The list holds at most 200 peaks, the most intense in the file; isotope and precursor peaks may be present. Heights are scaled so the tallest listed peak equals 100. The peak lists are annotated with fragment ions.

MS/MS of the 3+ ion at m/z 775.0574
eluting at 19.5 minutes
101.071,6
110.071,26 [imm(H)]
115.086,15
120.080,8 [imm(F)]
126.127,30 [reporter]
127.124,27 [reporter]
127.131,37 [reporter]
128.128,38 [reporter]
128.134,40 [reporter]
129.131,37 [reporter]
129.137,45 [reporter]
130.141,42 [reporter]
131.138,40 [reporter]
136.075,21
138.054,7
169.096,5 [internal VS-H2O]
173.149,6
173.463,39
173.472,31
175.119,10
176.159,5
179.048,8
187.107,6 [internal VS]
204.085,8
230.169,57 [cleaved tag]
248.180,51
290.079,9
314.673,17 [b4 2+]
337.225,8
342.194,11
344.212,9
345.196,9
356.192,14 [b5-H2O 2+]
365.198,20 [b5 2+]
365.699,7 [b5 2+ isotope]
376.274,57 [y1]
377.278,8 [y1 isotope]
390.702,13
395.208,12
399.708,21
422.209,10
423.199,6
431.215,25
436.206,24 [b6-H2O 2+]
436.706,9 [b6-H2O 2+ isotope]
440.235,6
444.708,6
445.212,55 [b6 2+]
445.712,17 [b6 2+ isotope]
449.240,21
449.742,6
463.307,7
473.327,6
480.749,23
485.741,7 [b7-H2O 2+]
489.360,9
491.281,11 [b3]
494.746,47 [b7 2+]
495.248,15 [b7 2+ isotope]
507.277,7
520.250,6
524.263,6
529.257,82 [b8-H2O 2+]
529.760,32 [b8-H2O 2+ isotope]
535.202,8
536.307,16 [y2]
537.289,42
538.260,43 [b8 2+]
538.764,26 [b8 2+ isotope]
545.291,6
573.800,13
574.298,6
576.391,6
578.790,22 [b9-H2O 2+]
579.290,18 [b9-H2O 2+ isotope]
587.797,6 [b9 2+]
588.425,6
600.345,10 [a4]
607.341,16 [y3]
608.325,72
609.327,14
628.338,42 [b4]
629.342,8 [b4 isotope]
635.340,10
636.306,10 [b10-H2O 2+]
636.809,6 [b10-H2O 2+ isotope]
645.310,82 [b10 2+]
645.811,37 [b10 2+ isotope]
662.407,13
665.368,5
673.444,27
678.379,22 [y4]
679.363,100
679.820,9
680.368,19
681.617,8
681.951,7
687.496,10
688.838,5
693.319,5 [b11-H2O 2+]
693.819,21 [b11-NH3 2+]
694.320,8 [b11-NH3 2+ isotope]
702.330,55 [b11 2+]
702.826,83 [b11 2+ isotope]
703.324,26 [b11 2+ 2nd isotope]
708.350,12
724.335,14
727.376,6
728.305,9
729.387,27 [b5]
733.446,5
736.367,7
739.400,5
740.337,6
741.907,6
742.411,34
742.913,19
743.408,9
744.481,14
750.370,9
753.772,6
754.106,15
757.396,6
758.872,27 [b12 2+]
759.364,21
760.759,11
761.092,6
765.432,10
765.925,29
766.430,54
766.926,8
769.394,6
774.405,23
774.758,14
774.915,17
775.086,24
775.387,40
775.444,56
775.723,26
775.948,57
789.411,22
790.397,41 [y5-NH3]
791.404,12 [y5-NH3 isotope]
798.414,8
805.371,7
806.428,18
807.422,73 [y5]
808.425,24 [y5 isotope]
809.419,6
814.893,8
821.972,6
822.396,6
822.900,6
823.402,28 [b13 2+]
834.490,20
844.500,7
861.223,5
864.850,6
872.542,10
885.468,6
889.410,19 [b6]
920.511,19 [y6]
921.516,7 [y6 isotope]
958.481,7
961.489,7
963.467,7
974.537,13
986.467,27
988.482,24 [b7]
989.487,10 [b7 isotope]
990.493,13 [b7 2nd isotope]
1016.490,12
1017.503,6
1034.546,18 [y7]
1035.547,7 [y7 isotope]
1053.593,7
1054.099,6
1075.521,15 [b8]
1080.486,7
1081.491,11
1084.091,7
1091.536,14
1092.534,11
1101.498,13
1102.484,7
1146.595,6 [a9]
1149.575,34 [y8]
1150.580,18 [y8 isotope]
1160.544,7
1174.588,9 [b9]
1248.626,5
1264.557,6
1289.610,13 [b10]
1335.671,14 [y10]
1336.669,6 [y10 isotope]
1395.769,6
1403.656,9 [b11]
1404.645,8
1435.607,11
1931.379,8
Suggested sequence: (+229.16)-GFGHTC(+57.02)VSVDNIQ(+0.98)AAC(+57.02)K(+229.16) (prob. 80%)
Measured neutral mass: 2322.150 Da

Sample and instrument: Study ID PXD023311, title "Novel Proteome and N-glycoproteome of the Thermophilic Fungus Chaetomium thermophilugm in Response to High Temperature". Organism(s): Thermochaetoides thermophila. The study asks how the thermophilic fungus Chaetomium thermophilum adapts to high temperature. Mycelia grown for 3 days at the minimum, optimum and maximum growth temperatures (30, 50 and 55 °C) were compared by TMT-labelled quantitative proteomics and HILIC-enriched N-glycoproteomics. Experimental condition: strain: CGMCC 3.17990; material: mycelium; medium: CCM medium; time: 3 days growth; temperature: 30, 50 and 55 °C mixed in one TMT set; fraction: 1. The protease here was trypsin. These are HCD spectra acquired on Q Exactive Plus.